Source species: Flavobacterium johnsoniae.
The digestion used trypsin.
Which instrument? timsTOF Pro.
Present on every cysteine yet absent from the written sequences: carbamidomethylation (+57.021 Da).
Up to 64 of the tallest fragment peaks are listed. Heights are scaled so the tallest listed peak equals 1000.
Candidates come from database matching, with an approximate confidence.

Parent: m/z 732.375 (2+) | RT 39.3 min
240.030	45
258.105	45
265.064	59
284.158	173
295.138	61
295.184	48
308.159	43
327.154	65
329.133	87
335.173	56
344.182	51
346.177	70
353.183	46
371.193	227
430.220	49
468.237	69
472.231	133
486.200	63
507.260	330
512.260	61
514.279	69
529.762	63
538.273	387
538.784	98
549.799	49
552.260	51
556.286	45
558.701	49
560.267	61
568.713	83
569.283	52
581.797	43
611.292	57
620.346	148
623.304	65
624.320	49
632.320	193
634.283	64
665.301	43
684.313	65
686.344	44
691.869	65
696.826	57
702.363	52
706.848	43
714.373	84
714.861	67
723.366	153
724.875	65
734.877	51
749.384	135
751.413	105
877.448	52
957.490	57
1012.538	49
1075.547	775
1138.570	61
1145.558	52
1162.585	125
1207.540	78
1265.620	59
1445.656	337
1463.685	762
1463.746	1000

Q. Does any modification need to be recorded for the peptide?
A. Yes, the peptide is modified: oxidation on M11.

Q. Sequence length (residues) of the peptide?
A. 13 residues.

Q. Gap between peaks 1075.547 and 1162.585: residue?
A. The spacing of 87.038 matches serine (S), whose residue mass is 87.032.

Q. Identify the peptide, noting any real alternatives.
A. ISTSPTQEIVM[+15.9949]NK, probability 99%

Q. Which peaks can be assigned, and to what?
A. b3-H2O = 284.158, b4-H2O = 371.193, y7-H2O^2+ = 430.220, y4 = 507.260, y9-NH3^2+ = 529.762, y9^2+ = 538.273, y10-CH4SO^2+ = 549.799, y10^2+ = 581.797, y5 = 620.346, y11-H2O^2+ = 623.304, y11^2+ = 632.320, precursor-H2O^2+ = 723.366, y6 = 749.384, y7 = 877.448, b9 = 957.490, y9 = 1075.547, y10-NH3 = 1145.558, y10 = 1162.585, precursor = 1463.746

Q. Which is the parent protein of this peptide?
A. Peptidase family M28 (SAMN05444388_103440, A0A1M5LFZ9), residues 313 to 325.

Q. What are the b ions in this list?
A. b9.

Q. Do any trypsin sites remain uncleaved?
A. No, none.